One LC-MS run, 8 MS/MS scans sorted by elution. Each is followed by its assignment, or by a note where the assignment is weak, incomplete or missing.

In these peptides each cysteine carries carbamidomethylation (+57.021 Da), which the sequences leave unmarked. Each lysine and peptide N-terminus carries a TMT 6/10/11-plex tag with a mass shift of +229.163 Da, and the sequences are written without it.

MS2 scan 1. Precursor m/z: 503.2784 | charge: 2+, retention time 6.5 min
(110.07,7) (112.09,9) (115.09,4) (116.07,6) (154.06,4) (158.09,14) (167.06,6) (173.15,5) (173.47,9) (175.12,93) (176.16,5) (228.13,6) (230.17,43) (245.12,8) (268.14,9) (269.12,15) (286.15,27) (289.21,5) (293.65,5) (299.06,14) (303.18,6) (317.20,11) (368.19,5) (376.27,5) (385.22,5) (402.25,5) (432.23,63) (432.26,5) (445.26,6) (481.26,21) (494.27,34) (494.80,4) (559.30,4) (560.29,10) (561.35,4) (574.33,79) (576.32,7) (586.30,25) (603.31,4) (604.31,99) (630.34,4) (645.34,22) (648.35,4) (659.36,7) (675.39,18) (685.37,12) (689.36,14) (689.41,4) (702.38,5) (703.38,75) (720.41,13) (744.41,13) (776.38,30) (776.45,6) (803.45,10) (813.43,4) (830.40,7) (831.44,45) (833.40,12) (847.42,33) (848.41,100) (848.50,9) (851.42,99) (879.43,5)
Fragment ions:
mz,ion
175.12,y1+ +R
303.18,y2+ +Q
402.25,y3+ +V
574.33,y5+ +AT
689.36,y6+ +D
317.20,b1+ +S
432.23,b2+ +D
604.31,b4+ +AT
703.38,b5+ +V
831.44,b6+ +Q
158.09,y1-NH3+
286.15,y2-NH3+
385.22,y3-NH3+
586.30,b4-H2O+
685.37,b5-H2O+
813.43,b6-H2O+
289.21,a1+
576.32,a4+
675.39,a5+
803.45,a6+
494.27,prec-H2O++
228.13,internal-VQ
112.09,Imm-R-NH3
230.17,cleaved tag
Top hit: SDATVQR
P(correct): 0.65
Other possibilities: other (prob. 0.35)

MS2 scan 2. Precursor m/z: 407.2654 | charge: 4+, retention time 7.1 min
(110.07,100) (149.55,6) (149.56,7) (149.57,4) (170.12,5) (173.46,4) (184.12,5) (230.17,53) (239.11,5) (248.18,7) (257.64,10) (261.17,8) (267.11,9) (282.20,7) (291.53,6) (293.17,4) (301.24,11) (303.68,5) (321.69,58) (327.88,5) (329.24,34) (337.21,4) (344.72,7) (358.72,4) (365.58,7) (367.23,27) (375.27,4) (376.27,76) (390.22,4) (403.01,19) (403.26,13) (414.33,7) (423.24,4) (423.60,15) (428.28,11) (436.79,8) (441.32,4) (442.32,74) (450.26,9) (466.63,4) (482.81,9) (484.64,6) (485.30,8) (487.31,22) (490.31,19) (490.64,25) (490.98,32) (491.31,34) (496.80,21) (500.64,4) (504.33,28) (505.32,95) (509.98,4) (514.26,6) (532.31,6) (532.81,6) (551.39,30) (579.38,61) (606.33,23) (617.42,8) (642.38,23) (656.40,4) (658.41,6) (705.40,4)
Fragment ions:
mz,ion
376.27,y1+ +K
504.33,y2+ +Q
617.42,y3+ +L
436.79,b3++ +RKE
291.53,b3+++
505.32,b4++ +H
337.21,b4+++
487.31,y2-NH3+
428.28,b3-NH3++
496.80,b4-NH3++
403.01,prec-NH3++++
110.07,Imm-H
230.17,cleaved tag
403.26,prec-NH3++++ 13C
Top hit: RKEHLQK
P(correct): 0.55
Other possibilities: other (prob. 0.45)

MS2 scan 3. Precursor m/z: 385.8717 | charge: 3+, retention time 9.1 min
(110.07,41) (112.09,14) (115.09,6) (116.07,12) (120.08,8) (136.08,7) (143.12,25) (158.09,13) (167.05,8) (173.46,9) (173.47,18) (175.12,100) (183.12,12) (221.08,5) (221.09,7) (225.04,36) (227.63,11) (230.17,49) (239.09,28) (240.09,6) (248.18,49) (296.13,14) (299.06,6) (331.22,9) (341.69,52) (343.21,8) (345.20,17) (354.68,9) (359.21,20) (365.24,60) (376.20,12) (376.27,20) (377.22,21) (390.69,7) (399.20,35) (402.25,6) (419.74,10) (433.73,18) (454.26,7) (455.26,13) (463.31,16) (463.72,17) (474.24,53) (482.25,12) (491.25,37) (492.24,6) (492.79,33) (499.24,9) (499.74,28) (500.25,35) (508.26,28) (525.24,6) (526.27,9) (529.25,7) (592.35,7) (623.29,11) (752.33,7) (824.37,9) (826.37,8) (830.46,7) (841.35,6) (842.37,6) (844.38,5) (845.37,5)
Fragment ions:
mz,ion
175.12,y1+ +R
526.27,y4+ +HVD
341.69,y5++ +R
399.20,y6++ +D
359.21,b1+ +E
474.24,b2+ +D
433.73,b5++ +RHV
491.25,b6++ +D
158.09,y1-NH3+
508.26,y4-H2O+
390.69,y6-NH3++
331.22,a1+
110.07,Imm-H
112.09,Imm-R-NH3
230.17,cleaved tag
Top hit: EDRHVDR
P(correct): 0.65
Other possibilities: other (prob. 0.35)

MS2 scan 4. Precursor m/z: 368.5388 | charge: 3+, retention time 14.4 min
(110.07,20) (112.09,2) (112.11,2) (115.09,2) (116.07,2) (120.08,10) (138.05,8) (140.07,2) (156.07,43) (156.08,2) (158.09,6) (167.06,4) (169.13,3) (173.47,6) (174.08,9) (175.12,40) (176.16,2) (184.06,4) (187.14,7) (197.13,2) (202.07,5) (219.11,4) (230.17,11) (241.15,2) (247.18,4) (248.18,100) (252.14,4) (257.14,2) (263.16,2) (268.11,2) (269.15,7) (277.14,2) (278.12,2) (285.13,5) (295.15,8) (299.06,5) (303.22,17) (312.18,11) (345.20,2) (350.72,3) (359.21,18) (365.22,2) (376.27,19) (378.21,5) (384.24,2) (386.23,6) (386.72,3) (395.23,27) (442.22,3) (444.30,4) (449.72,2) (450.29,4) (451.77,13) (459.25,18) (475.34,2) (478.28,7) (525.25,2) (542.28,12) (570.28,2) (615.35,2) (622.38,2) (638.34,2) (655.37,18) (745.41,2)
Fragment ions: none made
Top hit: unknown

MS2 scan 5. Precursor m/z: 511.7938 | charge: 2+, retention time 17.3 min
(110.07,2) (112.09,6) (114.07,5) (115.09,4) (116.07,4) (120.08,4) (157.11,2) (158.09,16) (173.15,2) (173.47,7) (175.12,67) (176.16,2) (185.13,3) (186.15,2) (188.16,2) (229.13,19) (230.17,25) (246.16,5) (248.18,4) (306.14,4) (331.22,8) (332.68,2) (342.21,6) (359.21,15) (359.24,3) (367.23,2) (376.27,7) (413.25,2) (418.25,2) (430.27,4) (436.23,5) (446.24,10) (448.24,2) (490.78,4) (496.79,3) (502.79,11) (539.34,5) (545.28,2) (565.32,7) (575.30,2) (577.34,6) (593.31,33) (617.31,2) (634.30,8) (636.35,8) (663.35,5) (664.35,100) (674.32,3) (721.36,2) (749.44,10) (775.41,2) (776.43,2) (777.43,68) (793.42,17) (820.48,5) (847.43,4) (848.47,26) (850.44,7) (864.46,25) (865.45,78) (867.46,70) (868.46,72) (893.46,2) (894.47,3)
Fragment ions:
mz,ion
175.12,y1+ +R
246.16,y2+ +A
359.24,y3+ +L
430.27,y4+ +A
577.34,y5+ +F
359.21,b1+ +E
446.24,b2+ +S
593.31,b3+ +F
664.35,b4+ +A
777.43,b5+ +L
848.47,b6+ +A
157.11,y1-H2O+
158.09,y1-NH3+
229.13,y2-NH3+
342.21,y3-NH3+
413.25,y4-NH3+
575.30,b3-H2O+
331.22,a1+
418.25,a2+
565.32,a3+
636.35,a4+
749.44,a5+
820.48,a6+
502.79,prec-H2O++
185.13,internal-AL
306.14,internal-SFA
112.09,Imm-R-NH3
120.08,Imm-F
230.17,cleaved tag
Top hit: ESFALAR
P(correct): 0.95

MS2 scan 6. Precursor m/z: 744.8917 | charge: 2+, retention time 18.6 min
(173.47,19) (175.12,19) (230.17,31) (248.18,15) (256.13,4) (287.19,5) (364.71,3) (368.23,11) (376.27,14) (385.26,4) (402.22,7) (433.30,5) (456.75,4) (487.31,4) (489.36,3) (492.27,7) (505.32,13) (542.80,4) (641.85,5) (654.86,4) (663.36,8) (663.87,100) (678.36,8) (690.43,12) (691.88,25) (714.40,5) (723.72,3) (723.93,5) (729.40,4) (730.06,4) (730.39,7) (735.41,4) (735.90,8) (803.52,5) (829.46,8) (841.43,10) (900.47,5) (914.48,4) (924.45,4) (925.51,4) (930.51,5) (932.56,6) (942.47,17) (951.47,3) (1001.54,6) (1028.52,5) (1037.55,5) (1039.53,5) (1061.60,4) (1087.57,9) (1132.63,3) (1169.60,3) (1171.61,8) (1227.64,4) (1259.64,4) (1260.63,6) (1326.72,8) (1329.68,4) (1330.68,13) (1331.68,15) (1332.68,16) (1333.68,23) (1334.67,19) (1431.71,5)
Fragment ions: none made
Top hit: no confident match

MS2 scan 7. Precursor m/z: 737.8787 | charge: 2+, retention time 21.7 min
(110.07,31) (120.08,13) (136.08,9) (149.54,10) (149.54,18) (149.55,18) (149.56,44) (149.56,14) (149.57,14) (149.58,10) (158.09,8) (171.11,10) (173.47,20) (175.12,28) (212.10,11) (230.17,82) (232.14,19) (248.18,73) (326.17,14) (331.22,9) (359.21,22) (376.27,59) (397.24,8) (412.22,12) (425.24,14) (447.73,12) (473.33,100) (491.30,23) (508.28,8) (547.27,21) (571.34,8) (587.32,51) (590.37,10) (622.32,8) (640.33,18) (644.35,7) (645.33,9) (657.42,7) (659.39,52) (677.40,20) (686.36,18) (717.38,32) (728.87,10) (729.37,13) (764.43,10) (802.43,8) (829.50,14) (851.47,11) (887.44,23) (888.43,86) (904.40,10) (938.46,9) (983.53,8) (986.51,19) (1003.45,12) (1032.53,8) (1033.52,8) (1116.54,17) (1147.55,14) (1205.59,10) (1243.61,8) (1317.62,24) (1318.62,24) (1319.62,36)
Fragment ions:
mz,ion
175.12,y1+ +R
232.14,y2+ +G
645.33,y6+
888.43,y8+ +GW
1003.45,y9+ +D
1116.54,y10+ +L
359.21,b1+ +E
587.32,b3+ +LD
644.35,b4+ +G
887.44,b6+ +WG
986.51,b7+ +V
1243.61,b9+ +QE
158.09,y1-NH3+
331.22,a1+
728.87,prec-H2O++
729.37,prec-NH3++
230.17,cleaved tag
Top hit: ELDGWGVQEGR
P(correct): 0.90

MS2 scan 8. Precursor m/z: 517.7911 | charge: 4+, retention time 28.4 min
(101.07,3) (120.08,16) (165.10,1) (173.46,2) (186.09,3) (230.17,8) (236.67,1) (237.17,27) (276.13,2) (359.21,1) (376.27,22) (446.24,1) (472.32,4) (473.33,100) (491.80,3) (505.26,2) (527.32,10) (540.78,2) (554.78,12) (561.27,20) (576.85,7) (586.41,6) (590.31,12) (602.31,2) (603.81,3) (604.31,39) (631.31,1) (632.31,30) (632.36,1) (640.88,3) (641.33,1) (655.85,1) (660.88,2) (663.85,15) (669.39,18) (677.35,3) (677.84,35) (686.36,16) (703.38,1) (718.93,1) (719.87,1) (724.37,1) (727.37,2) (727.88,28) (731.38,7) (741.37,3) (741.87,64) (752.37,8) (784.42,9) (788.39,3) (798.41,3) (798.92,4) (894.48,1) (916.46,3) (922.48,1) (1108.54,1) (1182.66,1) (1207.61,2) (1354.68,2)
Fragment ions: none made
Top hit: no confident match

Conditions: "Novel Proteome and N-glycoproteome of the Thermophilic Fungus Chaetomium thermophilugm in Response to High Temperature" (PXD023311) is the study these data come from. Sample: Thermochaetoides thermophila. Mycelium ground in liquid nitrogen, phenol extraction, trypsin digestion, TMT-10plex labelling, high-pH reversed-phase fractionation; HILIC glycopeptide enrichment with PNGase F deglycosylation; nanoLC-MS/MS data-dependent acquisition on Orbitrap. Experimental condition: strain: CGMCC 3.17990; material: mycelium; medium: CCM medium; time: 3 days growth; temperature: 30, 50 and 55 °C mixed in one TMT set; fraction: 5. The digestion used trypsin. Fragmentation was carried out by HCD, with Q Exactive Plus as the instrument.